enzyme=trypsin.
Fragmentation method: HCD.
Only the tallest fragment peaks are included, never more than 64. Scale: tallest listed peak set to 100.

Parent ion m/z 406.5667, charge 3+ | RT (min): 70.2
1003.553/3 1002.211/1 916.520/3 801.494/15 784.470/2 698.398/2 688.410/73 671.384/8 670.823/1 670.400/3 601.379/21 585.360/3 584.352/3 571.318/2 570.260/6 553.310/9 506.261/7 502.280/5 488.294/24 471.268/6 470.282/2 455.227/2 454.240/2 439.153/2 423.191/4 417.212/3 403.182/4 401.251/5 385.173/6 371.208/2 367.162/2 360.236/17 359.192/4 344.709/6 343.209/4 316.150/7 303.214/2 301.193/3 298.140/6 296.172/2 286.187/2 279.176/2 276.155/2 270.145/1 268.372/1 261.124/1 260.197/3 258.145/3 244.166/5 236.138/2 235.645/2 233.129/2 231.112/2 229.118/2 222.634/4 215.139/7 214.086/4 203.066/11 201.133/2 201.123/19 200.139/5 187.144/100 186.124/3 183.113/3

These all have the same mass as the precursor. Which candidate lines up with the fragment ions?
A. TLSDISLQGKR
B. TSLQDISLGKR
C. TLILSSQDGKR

Choice A, TLSDISLQGKR. b and y ions matched: 13 for A, 3 for B and 5 for C.

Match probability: 99%
Peaks accounted for: a2 187.144; y6 688.410; y4 488.294; y5 601.379; LS internal 201.123; y3 360.236; y7 801.494; SD internal 203.066; y6-NH3 671.384; b2 215.139; LSD internal 316.150; y4-NH3 471.268; y6++ 344.709; LSD-H2O internal 298.140; y7++ 401.251; y9++ 502.280; SDIS internal 403.182; y3-NH3 343.209; y5++ 301.193; y8 916.520; y5-NH3 584.352; y9 1003.553; GK internal 186.124; LS-H2O internal 183.113; y6-H2O 670.400; DI internal 229.118; y2 303.214; y4-NH3++ 236.138; y4-H2O 470.282; y7-NH3 784.470; y2-NH3 286.187